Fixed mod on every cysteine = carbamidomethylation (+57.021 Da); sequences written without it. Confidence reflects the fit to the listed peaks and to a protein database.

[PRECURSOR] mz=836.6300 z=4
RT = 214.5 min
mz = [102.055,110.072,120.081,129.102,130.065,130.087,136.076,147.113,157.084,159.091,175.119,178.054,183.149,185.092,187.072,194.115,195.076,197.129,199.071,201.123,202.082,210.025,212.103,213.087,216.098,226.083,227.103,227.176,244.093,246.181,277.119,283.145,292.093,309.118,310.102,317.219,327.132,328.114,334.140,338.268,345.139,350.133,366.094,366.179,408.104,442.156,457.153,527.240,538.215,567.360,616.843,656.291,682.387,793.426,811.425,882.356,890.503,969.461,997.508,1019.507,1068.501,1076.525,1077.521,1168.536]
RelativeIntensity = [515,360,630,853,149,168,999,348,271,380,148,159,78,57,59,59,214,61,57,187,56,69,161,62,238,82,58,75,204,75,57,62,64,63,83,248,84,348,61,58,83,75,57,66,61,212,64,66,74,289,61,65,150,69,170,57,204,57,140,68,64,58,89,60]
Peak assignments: 102.055 immonium E | 110.072 immonium H | 120.081 immonium F | 129.102 y1-H2O | 130.087 y1-NH3 | 136.076 immonium Y | 147.113 y1 | 159.091 immonium W | 185.092 int(PD-CO) | 187.072 int(GE) | 195.076 b2-NH3 | 201.123 int(SL) | 212.103 b2 | 213.087 int(PD) | 216.098 int(TN) | 246.181 y2 | 277.119 int(EF) | 309.118 b3-H2O | 310.102 b3-NH3 | 317.219 y3 | 327.132 b3 | 328.114 int(PDD) | 334.140 int(GEF) | 350.133 int(EYG) | 366.179 int(DHL) | 442.156 b4 | 538.215 b5-NH3 | 567.360 y5 | 656.291 b6 | 682.387 y6 | 793.426 y7-H2O | 811.425 y7 | 882.356 b8-H2O | 997.508 y8 | 1076.525 y18 2+
First choice: NPDDITN(+0.98)EEYGEFYKSLTNDWEDHLAVK
Match probability: 50%
Could also be: NPDDITNEEYGEFYKSLTNDWEDHLAVK at M+1 30%; NPDDITNEEYGEFYKSLTN(+0.98)DWEDHLAVK 5%
Protein match: Heat shock protein HSP 90-alpha (HSP90AA1, P07900); Position in protein: 300-327; Taxon: Homo sapiens; Observed mass: 3342.491 Da

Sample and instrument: The sample originates from Homo sapiens. The sample: material: peripheral blood mononuclear cells; treatment: inflammatory stimulation plus dexamethasone; extract: cytoplasmic proteins. Enzyme used for proteolysis: trypsin. Peptide fragmentation: HCD.